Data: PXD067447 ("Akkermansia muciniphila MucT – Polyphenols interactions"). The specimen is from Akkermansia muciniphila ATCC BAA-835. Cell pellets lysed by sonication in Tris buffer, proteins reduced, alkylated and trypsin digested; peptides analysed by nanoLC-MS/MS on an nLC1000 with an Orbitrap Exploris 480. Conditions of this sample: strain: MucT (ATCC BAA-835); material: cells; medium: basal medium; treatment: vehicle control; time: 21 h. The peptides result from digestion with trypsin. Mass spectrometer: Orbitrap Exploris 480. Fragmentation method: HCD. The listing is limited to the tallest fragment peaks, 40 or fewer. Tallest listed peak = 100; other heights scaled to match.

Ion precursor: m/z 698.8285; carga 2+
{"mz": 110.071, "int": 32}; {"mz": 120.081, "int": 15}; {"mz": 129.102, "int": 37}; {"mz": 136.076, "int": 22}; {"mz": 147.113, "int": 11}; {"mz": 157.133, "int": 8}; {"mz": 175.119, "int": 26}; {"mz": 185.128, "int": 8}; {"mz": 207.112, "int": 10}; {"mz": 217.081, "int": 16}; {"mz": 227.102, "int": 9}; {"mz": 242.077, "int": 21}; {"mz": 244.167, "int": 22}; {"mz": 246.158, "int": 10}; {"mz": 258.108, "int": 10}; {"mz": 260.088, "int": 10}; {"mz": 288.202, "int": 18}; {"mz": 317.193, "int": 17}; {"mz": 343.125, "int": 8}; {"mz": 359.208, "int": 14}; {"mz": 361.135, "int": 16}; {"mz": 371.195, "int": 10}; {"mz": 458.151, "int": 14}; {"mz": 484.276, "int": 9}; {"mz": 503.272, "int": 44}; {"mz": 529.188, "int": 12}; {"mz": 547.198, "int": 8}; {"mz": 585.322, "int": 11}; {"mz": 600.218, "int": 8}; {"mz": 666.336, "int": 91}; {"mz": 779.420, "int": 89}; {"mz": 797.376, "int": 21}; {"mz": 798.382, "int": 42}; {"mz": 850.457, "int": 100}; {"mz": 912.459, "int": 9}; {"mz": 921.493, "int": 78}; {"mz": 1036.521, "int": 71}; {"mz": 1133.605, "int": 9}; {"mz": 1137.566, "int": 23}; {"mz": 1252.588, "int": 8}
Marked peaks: 175.119: y1 +R | 246.158: y2 +A | 317.193: y3 +A | 503.272: y4 +W | 666.336: y5 +Y | 779.420: y6 +L | 850.457: y7 +A | 921.493: y8 +A | 1036.521: y9 +D | 1137.566: y10 +T | 1252.588: y11 +D | 260.088: b3 +GSD | 361.135: b4 +T | 547.198: b6 +DA | 242.077: b3-H2O | 343.125: b4-H2O | 458.151: b5-H2O | 529.188: b6-H2O | 157.133: internal-AL-CO | 185.128: internal-AL | 217.081: internal-DT | 258.108: internal-DAA | 371.195: internal-DAAL | 136.076: imm. Y
Peptide matches: {"GSDTDAALYWAAR": 0.99}
PTMs: none
Calculated mass: 1395.6419 Da
Matched intensity: 72%
Backbone bonds with an ion: 11 of 12
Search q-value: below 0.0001
Taxon: Akkermansia muciniphila
Neutral mass: 1395.642 Da